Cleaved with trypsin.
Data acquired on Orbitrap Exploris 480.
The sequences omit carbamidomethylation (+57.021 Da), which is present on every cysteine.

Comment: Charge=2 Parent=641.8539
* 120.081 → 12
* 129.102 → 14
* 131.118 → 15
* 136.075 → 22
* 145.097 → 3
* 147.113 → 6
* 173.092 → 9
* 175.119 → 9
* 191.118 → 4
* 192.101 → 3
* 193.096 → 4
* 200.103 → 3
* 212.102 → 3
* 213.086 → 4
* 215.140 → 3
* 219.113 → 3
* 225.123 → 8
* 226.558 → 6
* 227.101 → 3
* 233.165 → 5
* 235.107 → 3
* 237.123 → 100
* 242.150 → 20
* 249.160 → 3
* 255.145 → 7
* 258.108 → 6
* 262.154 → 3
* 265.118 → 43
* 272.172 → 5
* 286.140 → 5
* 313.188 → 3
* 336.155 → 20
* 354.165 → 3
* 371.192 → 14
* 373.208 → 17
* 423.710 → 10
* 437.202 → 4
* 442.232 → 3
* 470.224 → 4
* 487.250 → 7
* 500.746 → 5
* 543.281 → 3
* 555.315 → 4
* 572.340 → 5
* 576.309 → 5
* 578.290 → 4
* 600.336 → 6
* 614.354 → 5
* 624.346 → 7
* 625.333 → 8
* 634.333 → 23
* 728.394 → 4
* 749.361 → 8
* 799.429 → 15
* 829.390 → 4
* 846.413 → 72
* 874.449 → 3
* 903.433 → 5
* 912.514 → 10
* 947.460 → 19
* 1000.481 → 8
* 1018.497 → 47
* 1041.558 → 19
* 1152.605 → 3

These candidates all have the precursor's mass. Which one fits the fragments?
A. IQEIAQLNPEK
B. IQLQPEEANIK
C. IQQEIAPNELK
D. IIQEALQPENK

Option: A; peptide: IQEIAQLNPEK.

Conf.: confident, 99%
Fragment annotation: 242.150 -> b2, 1041.558 -> y9, 373.208 -> y3, 799.429 -> y7, 129.102 -> y1-18, 371.192 -> b3, 912.514 -> y8, 225.123 -> b2-17, 487.250 -> y4, 147.113 -> y1, 600.336 -> y5, 576.309 -> y10-18^2, 728.394 -> y6, 555.315 -> b5, 470.224 -> y4-17, 354.165 -> b3-17, 313.188 -> int(IAQ), 442.232 -> int(QEIA)
Apparently also in the isolation window: TYATPDMQLSR, 2+, precursor 641.81. Ions: 175.119 -> y1, 265.118 -> b2, 336.155 -> b3, 437.202 -> b4, 634.333 -> y5, 749.361 -> y6, 846.413 -> y7, 947.460 -> y8, 1018.497 -> y9